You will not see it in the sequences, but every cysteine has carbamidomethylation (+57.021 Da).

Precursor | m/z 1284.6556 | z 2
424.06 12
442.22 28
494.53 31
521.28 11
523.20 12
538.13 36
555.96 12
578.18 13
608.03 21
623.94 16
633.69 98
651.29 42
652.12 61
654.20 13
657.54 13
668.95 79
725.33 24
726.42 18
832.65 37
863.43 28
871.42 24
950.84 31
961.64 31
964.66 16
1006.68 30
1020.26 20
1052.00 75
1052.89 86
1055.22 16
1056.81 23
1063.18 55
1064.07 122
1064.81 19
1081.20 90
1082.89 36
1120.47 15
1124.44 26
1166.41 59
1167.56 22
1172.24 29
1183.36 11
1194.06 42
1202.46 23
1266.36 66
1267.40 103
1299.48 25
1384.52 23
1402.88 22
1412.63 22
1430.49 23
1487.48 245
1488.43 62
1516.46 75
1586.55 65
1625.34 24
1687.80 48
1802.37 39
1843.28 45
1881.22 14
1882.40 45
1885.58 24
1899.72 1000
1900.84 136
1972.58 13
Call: GATVINIPDTVGYTNPTEFGNLFK
Estimated probability: 99%
PTMs: none; Mass error: +2.3 ppm; Matched intensity: 66%; Bonds covered: 11 of 23; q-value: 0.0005; Observed mass: 2567.297 Da; Order taken from the database: G1-I5, N6-I7, P8-D9, P16-E18, G20-K24
Fragment ions:
424.06 12 = b5-H2O
442.22 28 = b5
494.53 31 = unassigned
521.28 11 = unassigned
523.20 12 = unassigned
538.13 36 = b6-H2O
555.96 12 = unassigned
578.18 13 = y5
608.03 21 = unassigned
623.94 16 = unassigned
633.69 98 = unassigned
651.29 42 = b7-H2O
652.12 61 = b7-NH3
654.20 13 = unassigned
657.54 13 = unassigned
668.95 79 = unassigned
725.33 24 = y6
726.42 18 = unassigned
832.65 37 = unassigned
863.43 28 = b9-H2O
871.42 24 = unassigned
950.84 31 = unassigned
961.64 31 = unassigned
964.66 16 = unassigned
1006.68 30 = unassigned
1020.26 20 = unassigned
1052.00 75 = unassigned
1052.89 86 = unassigned
1055.22 16 = unassigned
1056.81 23 = unassigned
1063.18 55 = b11-H2O
1064.07 122 = y19++
1064.81 19 = unassigned
1081.20 90 = b11
1082.89 36 = unassigned
1120.47 15 = unassigned
1124.44 26 = unassigned
1166.41 59 = y10
1167.56 22 = y10 M+1
1172.24 29 = unassigned
1183.36 11 = unassigned
1194.06 42 = unassigned
1202.46 23 = unassigned
1266.36 66 = unassigned
1267.40 103 = y11
1299.48 25 = unassigned
1384.52 23 = b14-H2O
1402.88 22 = unassigned
1412.63 22 = y12-H2O
1430.49 23 = y12
1487.48 245 = y13
1488.43 62 = y13 M+1
1516.46 75 = b15
1586.55 65 = y14
1625.34 24 = unassigned
1687.80 48 = y15
1802.37 39 = unassigned
1843.28 45 = unassigned
1881.22 14 = unassigned
1882.40 45 = unassigned
1885.58 24 = unassigned
1899.72 1000 = y17
1900.84 136 = y17 M+1
1972.58 13 = unassigned

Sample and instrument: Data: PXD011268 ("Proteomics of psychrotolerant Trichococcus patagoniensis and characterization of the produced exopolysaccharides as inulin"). Sample species: Trichococcus patagoniensis. Experimental condition: strain: DSM 18806T; material: cells; treatment: growth at 30 °C; extract: French press lysate, in-gel tryptic digest; fraction: gel slice b. Cleaved with trypsin. MS2 spectra: CID, acquired on LTQ Orbitrap. Fragment masses are of low resolution, good to about 0.5 m/z.